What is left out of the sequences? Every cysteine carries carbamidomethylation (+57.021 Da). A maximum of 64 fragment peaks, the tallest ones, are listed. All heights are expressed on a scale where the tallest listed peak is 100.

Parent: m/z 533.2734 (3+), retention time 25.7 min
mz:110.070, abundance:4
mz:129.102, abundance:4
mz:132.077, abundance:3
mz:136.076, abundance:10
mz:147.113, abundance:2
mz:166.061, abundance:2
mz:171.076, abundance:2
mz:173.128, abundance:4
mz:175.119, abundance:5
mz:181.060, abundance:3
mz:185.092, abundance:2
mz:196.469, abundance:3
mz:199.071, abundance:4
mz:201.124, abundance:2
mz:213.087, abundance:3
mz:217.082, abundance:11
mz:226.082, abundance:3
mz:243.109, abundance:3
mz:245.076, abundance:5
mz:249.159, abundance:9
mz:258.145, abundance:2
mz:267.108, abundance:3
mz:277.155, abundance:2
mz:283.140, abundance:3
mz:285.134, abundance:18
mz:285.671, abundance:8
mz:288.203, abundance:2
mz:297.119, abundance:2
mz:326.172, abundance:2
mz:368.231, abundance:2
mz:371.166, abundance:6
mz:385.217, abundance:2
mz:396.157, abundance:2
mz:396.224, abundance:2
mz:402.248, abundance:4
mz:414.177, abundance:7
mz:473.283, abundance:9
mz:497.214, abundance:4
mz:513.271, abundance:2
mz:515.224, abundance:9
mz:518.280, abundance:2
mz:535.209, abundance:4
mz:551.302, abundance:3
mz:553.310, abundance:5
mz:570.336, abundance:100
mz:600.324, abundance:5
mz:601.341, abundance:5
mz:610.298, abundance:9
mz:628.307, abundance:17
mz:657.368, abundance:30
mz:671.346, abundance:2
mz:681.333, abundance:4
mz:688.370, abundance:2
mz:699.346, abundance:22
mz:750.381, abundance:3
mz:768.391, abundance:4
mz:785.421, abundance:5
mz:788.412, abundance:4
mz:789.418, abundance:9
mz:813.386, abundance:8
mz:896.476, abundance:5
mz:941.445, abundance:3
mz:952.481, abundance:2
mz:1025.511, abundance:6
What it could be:
1) FHETLANQSPANIR	99%
Chemical formula: C69H108N22O22; Error: -1.6 ppm; Bonds covered: 12 of 13; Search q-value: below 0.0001; Species: Sordaria macrospora; Observed mass: 1596.798 Da
Ions assigned: 110.070 [imm(H)] | 175.119 [y1] | 185.092 [int SP] | 243.109 [int NQ] | 267.108 [int HE] | 277.155 [y5-NH3++] | 283.140 [int PAN] | 285.134 [b2] | 285.671 [y5++] | 288.203 [y2] | 385.217 [y3-NH3] | 396.224 [int PANI] | 402.248 [y3] | 414.177 [b3] | 473.283 [y4] | 497.214 [b4-H2O] | 515.224 [b4] | 553.310 [y5-NH3] | 570.336 [y5] | 610.298 [b5-H2O] | 628.307 [b5] | 657.368 [y6] | 671.346 [a6] | 681.333 [b6-H2O] | 699.346 [b6] | 768.391 [y7-NH3] | 785.421 [y7] | 813.386 [b7] | 941.445 [b8]

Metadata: Organism(s): Sordaria macrospora. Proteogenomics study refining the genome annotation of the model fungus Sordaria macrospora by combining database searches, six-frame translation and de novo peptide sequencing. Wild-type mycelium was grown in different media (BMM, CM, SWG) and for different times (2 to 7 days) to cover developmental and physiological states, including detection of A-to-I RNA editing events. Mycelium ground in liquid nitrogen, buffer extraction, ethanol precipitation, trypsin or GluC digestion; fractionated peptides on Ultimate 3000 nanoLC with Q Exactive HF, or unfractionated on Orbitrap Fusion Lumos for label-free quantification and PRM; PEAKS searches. Experimental condition: strain: R19027 (wild type); genotype: wild type; genome: PRJNA391581; material: mycelium; time: 7 days; medium: BMM liquid medium; method: trypsin digestion, pH 8. Protease for the digest: trypsin.